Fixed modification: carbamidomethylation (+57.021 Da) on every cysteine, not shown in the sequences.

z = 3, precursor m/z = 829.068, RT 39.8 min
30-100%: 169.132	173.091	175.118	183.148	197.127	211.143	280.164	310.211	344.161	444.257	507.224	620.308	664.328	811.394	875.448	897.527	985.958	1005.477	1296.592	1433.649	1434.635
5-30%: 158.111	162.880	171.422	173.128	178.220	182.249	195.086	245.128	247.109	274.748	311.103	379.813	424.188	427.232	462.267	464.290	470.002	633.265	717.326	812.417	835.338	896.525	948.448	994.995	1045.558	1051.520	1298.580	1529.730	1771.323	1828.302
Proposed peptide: TAFPVM(ox)YLLHGAYGHFSDW(ox)LK - 0.40
What each peak is: y3 462.267, y5 664.328, y6 811.394, y7 948.448, y8 1005.477, y11 1296.592, y12 1433.649, y12²⁺ 717.326, b2 173.091, y3-H2O 444.257, internal-PVM(ox) 344.161, internal-M(ox)YL 424.188, internal-PVM(ox)Y 507.224, internal-PVM(ox)YL 620.308

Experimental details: The sample was taken from Flavobacterium johnsoniae UW101. Recorded for this sample: strain: UW101; material: soluble fraction; extract: SDS-PAGE gel bands, trypsin digest. The proteins had been digested by trypsin. Instrument | Orbitrap Fusion Lumos.